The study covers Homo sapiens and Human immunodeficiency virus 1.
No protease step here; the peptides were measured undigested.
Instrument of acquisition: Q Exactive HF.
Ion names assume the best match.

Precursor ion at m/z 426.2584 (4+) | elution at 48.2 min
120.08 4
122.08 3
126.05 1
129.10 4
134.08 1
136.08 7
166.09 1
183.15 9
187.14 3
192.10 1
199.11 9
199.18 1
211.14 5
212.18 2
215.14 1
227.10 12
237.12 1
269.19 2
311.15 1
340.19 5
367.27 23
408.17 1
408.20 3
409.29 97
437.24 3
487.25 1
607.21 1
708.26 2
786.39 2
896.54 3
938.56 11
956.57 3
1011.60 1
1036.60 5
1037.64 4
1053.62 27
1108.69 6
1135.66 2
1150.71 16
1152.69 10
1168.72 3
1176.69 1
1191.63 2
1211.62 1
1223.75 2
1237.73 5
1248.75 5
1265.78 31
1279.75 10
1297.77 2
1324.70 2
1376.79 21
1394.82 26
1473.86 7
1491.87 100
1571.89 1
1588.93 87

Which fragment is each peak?
ion	m/z
y_8	956.57
y_9 +P	1053.62
y_10 +V	1152.69
y_11 +I	1265.78
y_12 +E	1394.82
y_13 +P	1491.87
y_14 +P	1588.93
b_2 +LP	211.14
b_4 +PE	437.24
y_8-H2O	938.56
y_9-NH3	1036.60
y_10-NH3	1135.66
y_11-NH3	1248.75
y_13-H2O	1473.86
y_14-NH3	1571.89
a_2	183.15
int. TL-CO	187.14
int. PE-CO	199.11
int. TL	215.14
int. PE	227.10
int. PEI	340.19

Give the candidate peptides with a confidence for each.
LPPEIVPATLRRSRP [0.99]